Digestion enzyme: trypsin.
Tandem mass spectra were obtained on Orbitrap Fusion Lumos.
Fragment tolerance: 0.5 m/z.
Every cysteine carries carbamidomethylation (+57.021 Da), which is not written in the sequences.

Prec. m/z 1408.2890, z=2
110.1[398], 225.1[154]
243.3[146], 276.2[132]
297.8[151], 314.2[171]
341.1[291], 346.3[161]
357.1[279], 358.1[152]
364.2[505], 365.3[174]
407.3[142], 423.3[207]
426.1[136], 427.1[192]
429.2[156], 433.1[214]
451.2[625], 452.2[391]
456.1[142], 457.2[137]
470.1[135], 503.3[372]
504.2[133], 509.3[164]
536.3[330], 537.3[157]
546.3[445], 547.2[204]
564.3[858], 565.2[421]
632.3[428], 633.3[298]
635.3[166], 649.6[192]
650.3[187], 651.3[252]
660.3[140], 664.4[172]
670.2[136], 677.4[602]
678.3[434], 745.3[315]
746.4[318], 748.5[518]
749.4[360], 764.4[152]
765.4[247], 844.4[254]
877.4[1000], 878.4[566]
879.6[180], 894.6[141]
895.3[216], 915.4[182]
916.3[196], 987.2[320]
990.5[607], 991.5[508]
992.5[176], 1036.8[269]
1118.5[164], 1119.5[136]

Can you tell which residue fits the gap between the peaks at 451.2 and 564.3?
Taking the difference yields 113.1, in agreement with leucine or isoleucine (L/I), residue mass 113.1.

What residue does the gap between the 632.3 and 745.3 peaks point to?
With a residue mass of 113.1, leucine or isoleucine (L/I) matches the gap of 113.0.

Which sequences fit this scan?
LLHSLIAELKPEMSGPALAVIENLEK [secure]

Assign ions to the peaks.
- immonium H, 110.1
- y2, 276.2
- b3-H2O, 346.3
- b3, 364.2
- b3 iso1, 365.3
- a4, 423.3
- b4-H2O, 433.1
- b4, 451.2
- y4, 503.3
- y4 iso1, 504.2
- b5-H2O, 546.3
- b5-H2O iso1, 547.2
- b5, 564.3
- b5 iso1, 565.2
- y5, 632.3
- b6, 677.4
- y6, 745.3
- b7, 748.5
- y7, 844.4
- b8, 877.4
- b8 iso1, 878.4
- b17++, 894.6
- y8, 915.4
- b9, 990.5
- b10, 1118.5
- b10 iso1, 1119.5